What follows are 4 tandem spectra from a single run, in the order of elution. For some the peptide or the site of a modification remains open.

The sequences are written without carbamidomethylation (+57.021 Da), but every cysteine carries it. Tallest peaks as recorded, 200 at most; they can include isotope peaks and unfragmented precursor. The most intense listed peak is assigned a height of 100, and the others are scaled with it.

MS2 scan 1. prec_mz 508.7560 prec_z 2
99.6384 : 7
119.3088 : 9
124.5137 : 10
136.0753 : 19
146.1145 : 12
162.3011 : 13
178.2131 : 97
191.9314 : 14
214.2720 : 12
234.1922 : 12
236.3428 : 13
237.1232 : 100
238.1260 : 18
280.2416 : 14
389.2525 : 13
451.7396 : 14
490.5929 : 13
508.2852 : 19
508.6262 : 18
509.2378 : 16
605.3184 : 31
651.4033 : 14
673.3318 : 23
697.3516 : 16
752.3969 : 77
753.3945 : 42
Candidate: TYFTDK[+114.0429]K - favoured or TYFTDKK[+114.0429] - outside chance
Marked peaks under the best match: a2 (237.12) | y5 (752.40) | y5 isotope (753.39) | y4 (605.32) | imm Y (136.08) | a2 isotope (238.13) | y2 (389.25)

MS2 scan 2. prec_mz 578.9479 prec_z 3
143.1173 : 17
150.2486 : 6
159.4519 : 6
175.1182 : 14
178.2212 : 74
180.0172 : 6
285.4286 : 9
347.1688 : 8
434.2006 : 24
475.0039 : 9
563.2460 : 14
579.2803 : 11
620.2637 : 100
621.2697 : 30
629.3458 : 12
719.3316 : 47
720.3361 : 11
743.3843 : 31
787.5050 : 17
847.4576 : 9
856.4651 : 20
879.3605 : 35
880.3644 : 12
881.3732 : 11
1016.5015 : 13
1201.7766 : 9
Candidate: K[+114.0429]LCLNICVGESGDR - secure
PTMs: a diglycine remnant of ubiquitin on K1
Molecular formula: C69H119N23O25S2
Error: +1.7 ppm
Bonds covered: 9 of 13
Residues the ladder does not order: K1-L4, G12-D13
Marked peaks: y6 (620.26) | y7 (719.33) | y8 (879.36) | b5 (743.38) | y6 isotope (621.27) | y4 (434.20) | b6 (856.47) | y1 (175.12) | y5 (563.25) | b7 (1016.50) | b4 (629.35) | y8 isotope (880.36) | y8 2nd isotope (881.37) | y7 isotope (720.34) | y3 (347.17)

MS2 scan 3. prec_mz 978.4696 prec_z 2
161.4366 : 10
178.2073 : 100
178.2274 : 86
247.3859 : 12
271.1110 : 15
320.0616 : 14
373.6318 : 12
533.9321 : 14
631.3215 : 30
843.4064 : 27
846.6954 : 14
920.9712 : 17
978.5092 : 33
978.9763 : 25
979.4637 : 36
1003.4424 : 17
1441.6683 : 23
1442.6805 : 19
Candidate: K[+114.0429]GQSPLDLCPDPNLCK - probable
PTMs: a diglycine remnant of ubiquitin on K1
Molecular formula: C81H134N24O28S2
Error: +0.3 ppm
Bonds covered: 4 of 15
Residues the ladder does not order: K1-S4, P5-L8, P10-D11, P12-K16
Marked peaks: y5 (631.32) | y7 (843.41) | y12 (1441.67) | y12 isotope (1442.68) | y8 (1003.44)

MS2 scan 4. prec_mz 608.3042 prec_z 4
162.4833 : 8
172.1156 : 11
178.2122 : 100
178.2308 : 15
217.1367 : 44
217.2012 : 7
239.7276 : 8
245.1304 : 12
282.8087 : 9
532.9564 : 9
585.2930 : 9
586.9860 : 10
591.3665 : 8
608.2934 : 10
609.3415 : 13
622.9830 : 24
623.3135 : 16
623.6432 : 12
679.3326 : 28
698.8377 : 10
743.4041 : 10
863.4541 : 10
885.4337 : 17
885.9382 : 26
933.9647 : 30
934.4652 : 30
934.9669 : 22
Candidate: MLFATPPSSTYEK[+114.0429]ALGYFHR - probable
PTMs: a diglycine remnant of ubiquitin on K13
Molecular formula: C112H164N28O31S
Error: +1.6 ppm
Bonds covered: 5 of 19
Residues the ladder does not order: M1-L2, F3-T5, P7-K13, A14-L15, G16-R20
Marked peaks: a2 (217.14) | y15^2+ (933.96) | y15^2+ isotope (934.47) | y5 (679.33) | y14^2+ isotope (885.94) | y15^3+ (622.98) | y15^2+ 2nd isotope (934.97) | y14^2+ (885.43) | y15^3+ isotope (623.31) | b2 (245.13) | y15^3+ 2nd isotope (623.64) | y7 (863.45)

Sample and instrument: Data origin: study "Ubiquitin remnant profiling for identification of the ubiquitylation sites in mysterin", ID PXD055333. The sample was taken from Homo sapiens. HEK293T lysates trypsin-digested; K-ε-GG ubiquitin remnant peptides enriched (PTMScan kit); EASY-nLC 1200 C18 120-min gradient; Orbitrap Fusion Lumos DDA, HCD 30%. Conditions of this sample: strain: HEK293T; material: cells; extract: K-ε-GG ubiquitin remnant peptide enrichment. Digestion protease: trypsin. MS/MS on Orbitrap Fusion Lumos, fragmentation by HCD.